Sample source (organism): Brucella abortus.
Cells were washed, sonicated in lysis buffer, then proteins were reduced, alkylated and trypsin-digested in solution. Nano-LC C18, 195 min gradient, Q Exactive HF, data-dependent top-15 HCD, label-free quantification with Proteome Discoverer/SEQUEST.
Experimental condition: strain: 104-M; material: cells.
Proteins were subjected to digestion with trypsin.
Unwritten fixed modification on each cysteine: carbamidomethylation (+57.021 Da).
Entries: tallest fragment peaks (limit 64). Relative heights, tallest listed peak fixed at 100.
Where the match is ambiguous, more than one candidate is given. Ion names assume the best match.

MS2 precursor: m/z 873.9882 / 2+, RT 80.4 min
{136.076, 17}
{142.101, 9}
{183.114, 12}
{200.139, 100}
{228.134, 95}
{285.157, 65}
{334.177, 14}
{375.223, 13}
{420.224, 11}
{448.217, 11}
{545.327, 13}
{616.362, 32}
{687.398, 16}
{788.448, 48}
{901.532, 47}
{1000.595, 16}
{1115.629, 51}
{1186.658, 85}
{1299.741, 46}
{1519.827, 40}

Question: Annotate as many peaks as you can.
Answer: [(136.076, "immonium Y"), (200.139, "a2"), (228.134, "b2"), (285.157, "b3"), (334.177, "internal IGY"), (375.223, "y3"), (420.224, "a4"), (448.217, "b4"), (545.327, "y5"), (616.362, "y6"), (687.398, "y7"), (788.448, "y8"), (901.532, "y9"), (1000.595, "y10"), (1115.629, "y11"), (1186.658, "y12"), (1299.741, "y13"), (1519.827, "y15")]

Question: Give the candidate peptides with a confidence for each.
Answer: NIGYLADVLTAAGIDLK (99%)

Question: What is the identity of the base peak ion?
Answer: The ion a2 accounts for m/z 200.139: the first 2 residues (NI), charge 1+, minus CO.

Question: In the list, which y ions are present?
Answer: y3, y5, y6, y7, y8, y9, y10, y11, y12, y13 and y15.